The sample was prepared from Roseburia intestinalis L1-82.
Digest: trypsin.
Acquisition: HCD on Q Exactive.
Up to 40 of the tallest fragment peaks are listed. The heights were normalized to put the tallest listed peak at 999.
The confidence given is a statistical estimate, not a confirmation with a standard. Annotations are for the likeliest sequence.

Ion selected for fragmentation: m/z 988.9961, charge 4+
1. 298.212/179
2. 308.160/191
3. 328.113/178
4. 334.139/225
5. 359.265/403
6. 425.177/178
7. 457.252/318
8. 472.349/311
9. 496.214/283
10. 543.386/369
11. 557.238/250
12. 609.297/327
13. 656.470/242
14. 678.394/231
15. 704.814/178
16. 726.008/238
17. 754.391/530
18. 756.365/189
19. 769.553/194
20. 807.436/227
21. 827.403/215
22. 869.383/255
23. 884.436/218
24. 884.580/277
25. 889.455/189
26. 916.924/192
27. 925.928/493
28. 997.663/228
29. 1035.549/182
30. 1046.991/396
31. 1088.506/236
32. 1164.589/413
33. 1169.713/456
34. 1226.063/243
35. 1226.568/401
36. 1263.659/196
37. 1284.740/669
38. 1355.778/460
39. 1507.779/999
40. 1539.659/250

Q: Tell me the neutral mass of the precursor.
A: 3951.955 Da, calculated as (m/z − 1.00728) × 4.

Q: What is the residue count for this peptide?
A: Length: 39 residues.

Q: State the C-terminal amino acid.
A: The residue is lysine (K).

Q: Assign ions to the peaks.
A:
m/z 359.265: y_3+
m/z 472.349: y_4+
m/z 543.386: y_5+
m/z 656.470: y_6+
m/z 769.553: y_7+
m/z 884.580: y_8+
m/z 997.663: y_9+
m/z 1169.713: y_11+
m/z 1284.740: y_12+
m/z 1355.778: y_13+
m/z 678.394: y_13++
m/z 425.177: b_4+
m/z 496.214: b_5+
m/z 609.297: b_6+
m/z 756.365: b_7+
m/z 827.403: b_8+
m/z 704.814: b_15++
m/z 1539.659: b_16+
m/z 869.383: b_18++
m/z 925.928: b_19++
m/z 1046.991: b_21++
m/z 1226.063: b_25++
m/z 916.924: b_19-H2O++
m/z 1088.506: b_22-H2O++
m/z 298.212: internal ILA
m/z 334.139: internal ADF
m/z 1226.568: b_25++ iso1

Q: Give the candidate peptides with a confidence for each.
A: EASHALFAGGGDSAHMPTLELTAADFADGDLDILALLVK (confident, 99%)